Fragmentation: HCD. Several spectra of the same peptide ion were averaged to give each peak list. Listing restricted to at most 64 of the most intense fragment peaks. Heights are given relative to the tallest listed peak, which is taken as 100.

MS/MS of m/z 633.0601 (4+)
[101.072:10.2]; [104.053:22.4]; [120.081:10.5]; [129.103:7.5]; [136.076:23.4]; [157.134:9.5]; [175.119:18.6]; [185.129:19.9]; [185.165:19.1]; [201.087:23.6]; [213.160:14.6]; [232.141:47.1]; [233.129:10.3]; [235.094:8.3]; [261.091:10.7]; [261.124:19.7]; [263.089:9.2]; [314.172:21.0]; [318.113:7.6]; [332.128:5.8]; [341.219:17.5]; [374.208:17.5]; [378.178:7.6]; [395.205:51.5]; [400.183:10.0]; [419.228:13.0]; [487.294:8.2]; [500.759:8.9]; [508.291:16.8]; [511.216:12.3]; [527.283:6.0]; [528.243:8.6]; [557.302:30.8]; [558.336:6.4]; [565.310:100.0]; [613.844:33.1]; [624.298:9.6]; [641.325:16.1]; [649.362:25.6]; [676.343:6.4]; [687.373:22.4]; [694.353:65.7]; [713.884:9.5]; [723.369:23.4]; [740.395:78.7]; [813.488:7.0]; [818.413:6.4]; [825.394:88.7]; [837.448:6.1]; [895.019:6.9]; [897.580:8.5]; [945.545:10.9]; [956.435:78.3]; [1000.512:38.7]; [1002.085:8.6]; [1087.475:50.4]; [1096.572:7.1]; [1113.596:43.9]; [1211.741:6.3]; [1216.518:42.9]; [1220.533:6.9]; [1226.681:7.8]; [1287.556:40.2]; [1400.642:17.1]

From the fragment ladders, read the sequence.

With a charge of 4+, the precursor at m/z 633.0601 amounts to 2528.211 Da as a neutral molecule.

y-ion ladder, read starting at the C-terminus, from H2O plus a proton (19.018):
y1 175.119: +156.101 = R
y2 232.141: +57.022 = G
y3 395.205: +163.064 = Y
y4 508.291: +113.086 = L/I
y5 565.310: +57.019 = G
y6 694.353: +129.043 = E
y7 825.394: +131.041 = M
y8 956.435: +131.041 = M
From: last y ion; to: whole peptide (MH+); difference: 1572.78 = a stretch of undetermined residues

The b ladder begins at 1.007 (a proton) and is read from the N-terminus:
b2 213.160: +212.153 = maybe L/I + V; order not shown
b3 341.219: +128.059 = Q
b(n) 527.283: +186.064 = maybe W, or A + D, or E + G; order not shown
b(n) 641.325: +114.042 = N
b(n) 740.395: +99.070 = V
b(n) 837.448: +97.053 = P
b(n) 1000.512: +163.064 = Y
b(n) 1113.596: +113.084 = L/I
b(n) 1226.681: +113.085 = L/I

Given the precursor mass, the b ion at 1226.681 and the y ion at 956.435 break bonds that are 347.11 apart: a stretch of undetermined residues

Sequence with mass gaps: [gap 212.153]Q[gap 186.064]NVPYLL[gap 347.11]MMEGLYGR. Each L may be isoleucine.

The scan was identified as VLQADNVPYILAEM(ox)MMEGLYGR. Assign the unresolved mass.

212.153 Da is VL, whose residues add up to 212.152.
186.064 Da is AD, whose residues add up to 186.064.
347.11 Da is AEM(ox), whose residues add up to 347.115.
Its calculated mass is 2528.211 Da, and the precursor gives 2528.211.

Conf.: highly likely
Fragment assignments:
| m/z | ion |
|---|---|
| 175.119 | y1 |
| 232.141 | y2 |
| 395.205 | y3 |
| 508.291 | y4 |
| 565.310 | y5 |
| 694.353 | y6 |
| 825.394 | y7 |
| 956.435 | y8 |
| 213.160 | b2 |
| 341.219 | b3 |
| 527.283 | b5 |
| 641.325 | b6 |
| 740.395 | b7 |
| 837.448 | b8 |
| 1000.512 | b9 |
| 1113.596 | b10 |
| 1226.681 | b11 |
| 378.178 | y3-NH3 |
| 676.343 | y6-H2O |
| 624.298 | b6-NH3 |
| 723.369 | b7-NH3 |
| 1096.572 | b10-NH3 |
| 185.165 | a2 |
| 157.134 | internal LA-CO |
| 185.129 | internal LA |
| 201.087 | internal AE |
| 233.129 | internal PY-CO |
| 235.094 | internal MM-CO |
| 261.091 | internal ME |
| 261.124 | internal PY |
| 263.089 | internal MM |
| 314.172 | internal LAE |
| 318.113 | internal MEG |
| 374.208 | internal PYI |
| 400.183 | internal ADNV |
| 487.294 | internal PYIL |
| 558.336 | internal PYILA |
| 687.373 | internal PYILAE |
| 101.072 | immonium Q |
| 104.053 | immonium M |
| 136.076 | immonium Y |